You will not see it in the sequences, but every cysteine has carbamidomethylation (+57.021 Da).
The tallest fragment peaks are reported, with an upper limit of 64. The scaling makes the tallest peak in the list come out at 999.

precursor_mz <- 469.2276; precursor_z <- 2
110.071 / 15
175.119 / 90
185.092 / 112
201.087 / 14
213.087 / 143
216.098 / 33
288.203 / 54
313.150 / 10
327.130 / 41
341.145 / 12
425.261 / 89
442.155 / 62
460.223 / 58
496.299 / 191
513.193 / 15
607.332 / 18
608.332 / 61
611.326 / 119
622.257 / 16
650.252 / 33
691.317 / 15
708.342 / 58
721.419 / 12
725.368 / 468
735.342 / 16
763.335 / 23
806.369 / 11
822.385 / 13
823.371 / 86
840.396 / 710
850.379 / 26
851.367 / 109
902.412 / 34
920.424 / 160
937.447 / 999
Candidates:
  PDNDAHLR 99%
Modifications: none
Calculated mass: 936.4413 Da
Error: -0.7 ppm
Bond coverage: 7 of 7
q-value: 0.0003
Species: Homo sapiens
Measured neutral mass: 936.441 Da
Order taken from the database: none
Peak labels:
mz,ion
110.071,imm. H
175.119,y1
185.092,a2
213.087,b2
288.203,y2
327.130,b3
425.261,y3
442.155,b4
460.223,prec-H2O^2+
496.299,y4
513.193,b5
611.326,y5
622.257,a6
650.252,b6
708.342,y6-NH3
725.368,y6
735.342,a7
763.335,b7
822.385,y7-H2O
823.371,y7-NH3
840.396,y7
937.447,prec

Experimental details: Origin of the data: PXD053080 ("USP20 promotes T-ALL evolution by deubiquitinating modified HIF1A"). The sample is from Homo sapiens. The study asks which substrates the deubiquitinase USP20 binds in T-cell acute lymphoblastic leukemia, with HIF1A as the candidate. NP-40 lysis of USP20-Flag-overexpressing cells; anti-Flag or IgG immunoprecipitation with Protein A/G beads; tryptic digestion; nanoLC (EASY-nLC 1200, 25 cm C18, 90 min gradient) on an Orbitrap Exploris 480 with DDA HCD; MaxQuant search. Recorded for this sample: material: cell lysate immunoprecipitate; genotype: USP20-Flag overexpression; treatment: anti-Flag (USP20-Flag) pull-down. Protein cleavage by trypsin. Data were collected on Orbitrap Exploris 480. The peak lists were processed by MaxQuant, which moves fragments of known charge to their 1+ m/z.